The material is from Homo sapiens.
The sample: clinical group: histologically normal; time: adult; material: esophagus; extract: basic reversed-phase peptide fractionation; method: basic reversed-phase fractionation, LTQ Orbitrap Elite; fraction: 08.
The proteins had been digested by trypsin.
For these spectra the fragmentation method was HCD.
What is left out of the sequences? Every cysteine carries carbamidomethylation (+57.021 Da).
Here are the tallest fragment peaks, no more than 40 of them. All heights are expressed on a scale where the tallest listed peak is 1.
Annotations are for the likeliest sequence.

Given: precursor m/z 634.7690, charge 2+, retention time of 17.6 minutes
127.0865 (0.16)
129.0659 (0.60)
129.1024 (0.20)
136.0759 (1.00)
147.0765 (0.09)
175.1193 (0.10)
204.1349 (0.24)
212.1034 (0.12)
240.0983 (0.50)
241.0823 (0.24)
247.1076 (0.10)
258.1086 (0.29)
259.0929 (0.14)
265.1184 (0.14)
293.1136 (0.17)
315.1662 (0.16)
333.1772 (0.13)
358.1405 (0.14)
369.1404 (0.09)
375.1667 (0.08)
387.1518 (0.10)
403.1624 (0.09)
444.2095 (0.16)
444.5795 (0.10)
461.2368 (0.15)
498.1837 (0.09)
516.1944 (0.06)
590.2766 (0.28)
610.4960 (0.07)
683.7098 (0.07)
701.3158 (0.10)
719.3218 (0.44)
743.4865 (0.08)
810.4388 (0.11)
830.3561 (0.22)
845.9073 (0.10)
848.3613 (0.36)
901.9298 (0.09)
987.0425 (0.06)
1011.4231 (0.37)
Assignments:
204.13 y2
333.18 y3
461.24 y4
590.28 y5
719.32 y6
848.36 y7
1011.42 y8
258.11 b2
129.10 y1-H2O
315.17 y3-H2O
444.21 y4-NH3
701.32 y6-H2O
830.36 y7-H2O
240.10 b2-H2O
241.08 b2-NH3
403.16 b3-H2O
259.09 EE internal
265.12 YE-CO internal
293.11 YE internal
369.14 EEQ-H2O internal
387.15 EEQ internal
516.19 EEEQ internal
136.08 Imm-Y
Ranked matches:
* EQYEEEQEGK: 99%
PTMs: none | Elemental formula: C52H77N13O24 | Mass error: +2.4 ppm | Explained intensity: 72% | Bond coverage: 7 of 9 | Order not shown by the fragments: E1-Q2, G9-K10